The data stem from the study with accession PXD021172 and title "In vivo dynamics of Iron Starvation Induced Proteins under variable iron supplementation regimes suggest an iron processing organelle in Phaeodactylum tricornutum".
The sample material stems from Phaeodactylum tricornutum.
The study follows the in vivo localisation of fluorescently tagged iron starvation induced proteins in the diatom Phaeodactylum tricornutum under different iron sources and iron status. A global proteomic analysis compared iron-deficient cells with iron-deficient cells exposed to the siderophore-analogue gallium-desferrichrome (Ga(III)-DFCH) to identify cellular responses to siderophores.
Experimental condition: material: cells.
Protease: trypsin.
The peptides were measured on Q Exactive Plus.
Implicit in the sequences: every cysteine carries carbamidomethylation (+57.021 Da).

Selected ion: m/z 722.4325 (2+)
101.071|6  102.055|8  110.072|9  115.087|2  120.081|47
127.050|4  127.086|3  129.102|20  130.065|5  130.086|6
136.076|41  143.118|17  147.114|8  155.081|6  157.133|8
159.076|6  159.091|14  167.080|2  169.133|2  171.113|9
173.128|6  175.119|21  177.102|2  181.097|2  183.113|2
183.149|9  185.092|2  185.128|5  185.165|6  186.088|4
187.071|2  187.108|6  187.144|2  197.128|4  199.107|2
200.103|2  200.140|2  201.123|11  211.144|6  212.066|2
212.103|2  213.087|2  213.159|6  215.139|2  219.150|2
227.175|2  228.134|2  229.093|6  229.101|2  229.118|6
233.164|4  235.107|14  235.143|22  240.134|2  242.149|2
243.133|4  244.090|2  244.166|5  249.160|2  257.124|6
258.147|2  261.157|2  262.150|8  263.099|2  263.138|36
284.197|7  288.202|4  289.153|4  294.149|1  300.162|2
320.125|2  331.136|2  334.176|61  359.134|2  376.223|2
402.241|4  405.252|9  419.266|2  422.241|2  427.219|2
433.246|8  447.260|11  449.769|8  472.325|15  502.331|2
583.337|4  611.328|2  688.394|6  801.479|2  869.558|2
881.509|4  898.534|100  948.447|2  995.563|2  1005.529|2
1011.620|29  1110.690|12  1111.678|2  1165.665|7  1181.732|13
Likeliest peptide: VYAVLPLTDLAIR (0.99)
Modified residues: none
Formula: C68H114N16O18
Monoisotopic mass: 1442.8497 Da
Cleavages seen: 9 of 12
From protein: COP9 SigNalosome subunit 3 (CSN3, B5Y3C0)
Organism: Phaeodactylum tricornutum
Neutral mass: 1442.850 Da
Assignments:
136.076 → immonium Y
143.118 → AV-CO internal
157.133 → LA-CO internal
171.113 → AV internal
175.119 → y1
183.149 → LP-CO internal
185.128 → LA internal
185.165 → VL-CO internal
187.144 → LT-CO internal
197.128 → LT-H2O internal
201.123 → DL-CO internal
211.144 → LP internal
213.159 → VL internal
215.139 → LT internal
229.118 → DL internal
235.107 → YA internal
235.143 → a2
263.138 → b2
284.197 → AVL internal
288.202 → y2
334.176 → b3
405.252 → a4
427.219 → PLTD internal
433.246 → b4
447.260 → YAVL internal
449.769 → y8^2
472.325 → y4
688.394 → y6
801.479 → y7
881.509 → y8-NH3
898.534 → y8
1011.620 → y9
1110.690 → y10
1181.732 → y11